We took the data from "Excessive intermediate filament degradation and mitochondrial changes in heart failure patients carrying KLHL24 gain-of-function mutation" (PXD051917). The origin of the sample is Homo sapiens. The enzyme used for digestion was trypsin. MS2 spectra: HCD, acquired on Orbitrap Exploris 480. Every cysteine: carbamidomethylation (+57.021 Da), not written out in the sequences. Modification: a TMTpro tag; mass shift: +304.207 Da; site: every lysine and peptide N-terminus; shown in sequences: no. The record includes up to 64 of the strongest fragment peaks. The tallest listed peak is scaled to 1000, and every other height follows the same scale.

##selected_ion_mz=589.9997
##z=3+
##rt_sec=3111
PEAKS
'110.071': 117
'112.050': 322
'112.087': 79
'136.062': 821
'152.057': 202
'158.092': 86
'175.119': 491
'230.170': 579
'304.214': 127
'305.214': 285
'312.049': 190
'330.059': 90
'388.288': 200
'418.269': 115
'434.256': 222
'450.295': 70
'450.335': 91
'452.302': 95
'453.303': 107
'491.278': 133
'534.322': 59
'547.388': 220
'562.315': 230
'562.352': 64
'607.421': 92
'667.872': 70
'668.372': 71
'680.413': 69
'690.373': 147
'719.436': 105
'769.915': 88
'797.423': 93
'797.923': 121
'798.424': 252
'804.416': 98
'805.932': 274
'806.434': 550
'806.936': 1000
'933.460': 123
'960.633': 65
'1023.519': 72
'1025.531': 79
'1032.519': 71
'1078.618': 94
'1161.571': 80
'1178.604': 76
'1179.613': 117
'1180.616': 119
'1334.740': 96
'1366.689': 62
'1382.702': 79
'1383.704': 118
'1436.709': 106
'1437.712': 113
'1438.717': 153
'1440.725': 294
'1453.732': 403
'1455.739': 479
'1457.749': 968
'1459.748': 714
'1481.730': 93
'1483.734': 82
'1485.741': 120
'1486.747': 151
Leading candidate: EGAQNEVEKR 99%
PTMs: only the fixed ones
Elemental formula: C62[13C]14H128N18[15N]4O25
Theoretical neutral mass: 1766.9772 Da
Precursor error: +0.0 ppm
Explained intensity: 22%
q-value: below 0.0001
Protein: ATPase family gene 2 protein homolog A (AFG2A, Q8NB90)
Taxon: Homo sapiens
Measured neutral mass: 1766.977 Da
Residues the ladder does not order: none
Fragment annotation: immonium R-17 = 112.087, y1-17 = 158.092, y1 = 175.119, y2^2 = 304.214, intact tag = 305.214, y4^2 = 418.269, b1 = 434.256, b2 = 491.278, a3 = 534.322, b3 = 562.315, y2 = 607.421, y9^2 = 667.872, y9^2+i = 668.372, b4 = 690.373, y3-17 = 719.436, b5 = 804.416, b6 = 933.460, b7 = 1032.519, y6 = 1078.618, b8 = 1161.571, y9 = 1334.740